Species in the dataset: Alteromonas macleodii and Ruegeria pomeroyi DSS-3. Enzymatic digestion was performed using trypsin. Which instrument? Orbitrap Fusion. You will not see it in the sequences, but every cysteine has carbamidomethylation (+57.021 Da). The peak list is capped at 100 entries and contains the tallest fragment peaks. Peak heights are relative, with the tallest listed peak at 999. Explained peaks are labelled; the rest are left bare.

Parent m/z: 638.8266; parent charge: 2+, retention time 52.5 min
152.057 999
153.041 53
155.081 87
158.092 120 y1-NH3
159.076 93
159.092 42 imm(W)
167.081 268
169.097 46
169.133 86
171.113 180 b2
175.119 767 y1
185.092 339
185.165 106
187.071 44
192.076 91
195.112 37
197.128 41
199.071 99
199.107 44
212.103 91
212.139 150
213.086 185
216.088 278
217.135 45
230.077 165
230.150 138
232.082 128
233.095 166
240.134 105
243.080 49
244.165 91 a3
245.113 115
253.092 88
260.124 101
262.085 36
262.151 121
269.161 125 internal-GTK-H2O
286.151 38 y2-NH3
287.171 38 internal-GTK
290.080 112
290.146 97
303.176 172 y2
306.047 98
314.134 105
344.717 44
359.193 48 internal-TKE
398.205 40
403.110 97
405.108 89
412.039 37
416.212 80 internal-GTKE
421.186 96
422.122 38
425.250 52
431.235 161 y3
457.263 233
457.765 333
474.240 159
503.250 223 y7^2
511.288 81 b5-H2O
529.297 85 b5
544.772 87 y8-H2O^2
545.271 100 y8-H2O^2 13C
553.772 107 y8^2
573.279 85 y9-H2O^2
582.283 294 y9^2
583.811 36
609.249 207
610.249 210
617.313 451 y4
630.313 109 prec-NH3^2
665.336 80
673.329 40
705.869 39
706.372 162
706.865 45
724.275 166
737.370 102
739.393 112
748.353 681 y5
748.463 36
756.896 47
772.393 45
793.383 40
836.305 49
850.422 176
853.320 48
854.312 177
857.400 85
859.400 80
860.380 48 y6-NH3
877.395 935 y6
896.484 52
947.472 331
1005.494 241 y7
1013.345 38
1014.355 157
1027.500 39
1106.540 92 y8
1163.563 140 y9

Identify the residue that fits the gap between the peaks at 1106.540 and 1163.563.
Between the peaks lies a gap of 57.023, matching glycine (G), for which the residue mass is 57.021.

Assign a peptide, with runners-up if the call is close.
IGTKEMWQQR
Confidence: firm, 99%
Close rivals: n/a

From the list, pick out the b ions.
b2 and b5.

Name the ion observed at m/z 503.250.
The identity of the m/z 503.250 peak is y7^2: the last 7 residues (KEMWQQR), charge 2+.

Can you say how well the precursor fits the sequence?
Calculated m/z 638.8270 implies an error of -0.6 ppm.